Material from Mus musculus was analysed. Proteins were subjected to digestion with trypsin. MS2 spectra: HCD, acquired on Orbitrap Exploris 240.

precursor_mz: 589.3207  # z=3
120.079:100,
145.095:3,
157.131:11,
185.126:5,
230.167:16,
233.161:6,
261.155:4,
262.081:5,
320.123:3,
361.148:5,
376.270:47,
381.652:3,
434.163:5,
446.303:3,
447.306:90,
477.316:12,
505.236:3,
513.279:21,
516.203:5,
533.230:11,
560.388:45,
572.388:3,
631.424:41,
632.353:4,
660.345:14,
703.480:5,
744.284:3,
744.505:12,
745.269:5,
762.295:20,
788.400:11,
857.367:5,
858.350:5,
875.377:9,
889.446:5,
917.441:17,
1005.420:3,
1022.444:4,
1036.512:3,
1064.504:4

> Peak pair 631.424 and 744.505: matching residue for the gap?
They sit 113.081 apart, and that matches leucine or isoleucine (L/I) (residue mass 113.084).

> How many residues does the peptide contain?
Number of residues: 14.

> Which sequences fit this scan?
TAM(ox)NVNDLFLAIAK(tmt) - 99%

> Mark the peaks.
y1	376.270
y2	447.306
y3	560.388
y4	631.424
y5	744.505
b3	320.123
b4	434.163
b5	533.230
b7	762.295
b8	875.377
b9	1022.444
b5-17	516.203
b7-18	744.284
b7-17	745.269
b8-18	857.367
b8-17	858.350
b9-17	1005.420
a2	145.095
a5	505.236
internal LA-28	157.131
internal LA	185.126
internal LF-28	233.161
internal LF	261.155
internal M(ox)N	262.081
internal M(ox)NV	361.148
imm F	120.079
whole tag	230.167

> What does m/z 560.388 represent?
The ion y3 accounts for m/z 560.388: the last 3 residues (IAK), charge 1+.

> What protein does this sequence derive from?
Ras-related protein Rab-5B (Rab5b, P61021), residues 166 to 179.